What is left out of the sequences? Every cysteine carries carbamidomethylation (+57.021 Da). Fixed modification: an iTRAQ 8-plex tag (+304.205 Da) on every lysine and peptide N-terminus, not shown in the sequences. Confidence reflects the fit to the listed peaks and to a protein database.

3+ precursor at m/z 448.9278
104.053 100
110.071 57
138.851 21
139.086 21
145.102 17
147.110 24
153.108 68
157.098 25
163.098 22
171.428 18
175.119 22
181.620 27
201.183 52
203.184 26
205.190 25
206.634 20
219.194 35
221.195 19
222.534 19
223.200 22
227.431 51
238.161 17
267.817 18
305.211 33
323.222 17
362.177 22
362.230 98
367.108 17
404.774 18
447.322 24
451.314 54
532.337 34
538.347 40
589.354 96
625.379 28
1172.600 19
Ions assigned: 104.053 = imm M, 305.211 = whole tag, 362.230 = b1, 447.322 = a2, 451.314 = y1, 532.337 = b3, 538.347 = y2, 589.354 = b4, 625.379 = y3
Candidates, best first:
- GLGGMSSK, probability 99%
Chemical formula: C43[13C]14H101N15[15N]2O17S; Theoretical neutral mass: 1343.7692 Da; Intensity explained: 41%; Cleavages seen: 6 of 7; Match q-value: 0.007; Measured neutral mass: 1343.762 Da

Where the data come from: The biological source of the sample is Capra hircus. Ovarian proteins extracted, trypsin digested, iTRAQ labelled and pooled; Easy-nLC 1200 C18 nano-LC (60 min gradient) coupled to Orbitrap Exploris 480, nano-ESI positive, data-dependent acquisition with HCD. Conditions of this sample: strain: Anhui white goat; material: ovary; itraq mix: prepubertal and pubertal ovaries. Protein digestion was performed with trypsin.